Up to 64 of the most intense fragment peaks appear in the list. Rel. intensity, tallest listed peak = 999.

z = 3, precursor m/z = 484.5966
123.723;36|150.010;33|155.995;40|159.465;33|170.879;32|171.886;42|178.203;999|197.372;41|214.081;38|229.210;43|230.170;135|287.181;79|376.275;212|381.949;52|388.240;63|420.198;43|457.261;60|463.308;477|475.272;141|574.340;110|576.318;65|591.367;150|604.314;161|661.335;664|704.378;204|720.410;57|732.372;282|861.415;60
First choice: [+229.1629]-ASSEGAEQSK[+229.1629]
Conf.: high
Other possibilities: none close
Precursor mass error: +0.7 ppm
Cleavages seen: 8 of 9
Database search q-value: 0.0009
Protein: Bridging integrator 2 (Bin2, D3Z6Q9)
Species: Mus musculus
Neutral mass: 1450.768 Da
Ions assigned: 661.335 b5 | 463.308 y2 | 732.372 b6 | 376.275 y1 | 704.378 a6 | 604.314 b4 | 591.367 y3 | 475.272 b3 | 230.170 cleaved tag | 574.340 y3-NH3 | 287.181 y3-H2O++ | 576.318 a4 | 388.240 b2 | 457.261 b3-H2O | 861.415 b7 | 720.410 y4

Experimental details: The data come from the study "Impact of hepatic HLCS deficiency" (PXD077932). Organism: Mus musculus. Experimental condition: run type: fraction series; material: liver; genotype: Hlcs floxed; time: 24 h fasted; tmt mix: eGFP-injected control and iCre-injected Hlcs liver knockout; fraction: 23. The protease used was trypsin. The fragmentation method was HCD, and the measurements were made on Orbitrap Fusion Lumos.